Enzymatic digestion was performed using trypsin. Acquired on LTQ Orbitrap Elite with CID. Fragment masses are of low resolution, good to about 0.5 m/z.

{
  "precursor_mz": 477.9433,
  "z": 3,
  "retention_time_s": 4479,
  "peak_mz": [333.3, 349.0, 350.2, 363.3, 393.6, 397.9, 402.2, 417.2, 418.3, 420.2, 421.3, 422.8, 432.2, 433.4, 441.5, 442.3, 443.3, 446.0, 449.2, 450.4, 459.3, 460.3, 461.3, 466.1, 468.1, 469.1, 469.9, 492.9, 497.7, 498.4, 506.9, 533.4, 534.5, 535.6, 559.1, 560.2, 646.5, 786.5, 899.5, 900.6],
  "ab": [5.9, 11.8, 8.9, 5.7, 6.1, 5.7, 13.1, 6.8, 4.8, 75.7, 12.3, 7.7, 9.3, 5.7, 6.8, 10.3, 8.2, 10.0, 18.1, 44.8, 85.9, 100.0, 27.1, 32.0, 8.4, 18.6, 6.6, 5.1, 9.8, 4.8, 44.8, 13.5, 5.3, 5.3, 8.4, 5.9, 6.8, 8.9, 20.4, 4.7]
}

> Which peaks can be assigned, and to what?
y3 +TSR (363.3) | y4 +G (420.2) | y5 +L (533.4) | y6 +L (646.5) | b5 (446.0) | b6 +I (559.1) | b9 +GAV (786.5) | b10 +L (899.5) | b10²⁺ (450.4) | b11²⁺ +L (506.9) | b12²⁺ +G (535.6) | y4-H2O (402.2) | b10-H2O²⁺ (441.5) | b11-H2O²⁺ (497.7) | y4 isotope (421.3) | y5 isotope (534.5) | b10 isotope (900.6)

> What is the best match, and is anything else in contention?
1. SGSTIIGAVLLGTSR (prob. 99%)

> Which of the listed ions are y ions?
y3, y4, y5 and y6.

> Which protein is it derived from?
Undecaprenyl-diphosphatase 1 (uppP1, Q18BJ5), residues 174 to 188.